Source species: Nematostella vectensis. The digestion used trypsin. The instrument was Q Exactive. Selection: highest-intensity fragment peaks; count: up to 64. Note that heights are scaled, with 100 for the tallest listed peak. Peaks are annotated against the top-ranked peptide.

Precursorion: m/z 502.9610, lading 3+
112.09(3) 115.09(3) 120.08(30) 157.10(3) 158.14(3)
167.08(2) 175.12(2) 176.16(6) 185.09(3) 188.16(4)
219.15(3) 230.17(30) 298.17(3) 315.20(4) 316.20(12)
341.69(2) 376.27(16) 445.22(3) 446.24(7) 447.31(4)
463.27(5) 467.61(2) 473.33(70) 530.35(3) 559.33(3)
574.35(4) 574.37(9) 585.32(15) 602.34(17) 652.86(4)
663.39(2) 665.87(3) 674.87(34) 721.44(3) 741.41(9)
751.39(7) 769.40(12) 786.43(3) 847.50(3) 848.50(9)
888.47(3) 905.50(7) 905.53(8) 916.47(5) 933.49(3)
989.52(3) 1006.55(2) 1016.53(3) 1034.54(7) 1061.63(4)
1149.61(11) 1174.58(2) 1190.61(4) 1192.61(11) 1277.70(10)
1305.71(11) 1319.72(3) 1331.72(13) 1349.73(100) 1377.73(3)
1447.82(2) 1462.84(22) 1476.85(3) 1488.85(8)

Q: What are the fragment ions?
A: 376.27 = y1+ +K(+229.16); 473.33 = y2+ +P; 574.37 = y3+ +T; 721.44 = y4+ +F; 905.53 = y6+ +PS; 1061.63 = y7+ +R; 446.24 = b2+ +(+229.16)-SE; 602.34 = b3+ +R; 786.43 = b5+ +PS; 933.49 = b6+ +F; 1034.54 = b7+ +T; 585.32 = b3-NH3+; 341.69 = b4-NH3++; 769.40 = b5-NH3+; 916.47 = b6-NH3+; 1016.53 = b7-H2O+; 574.35 = a3+; 905.50 = a6+; 1006.55 = a7+; 112.09 = imm. R-NH3; 120.08 = imm. F; 230.17 = tag ion

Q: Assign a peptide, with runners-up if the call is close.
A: (+229.16)-SERPSFTPK(+229.16)
Probability: 99%

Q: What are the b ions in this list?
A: b2, b3, b5, b6 and b7.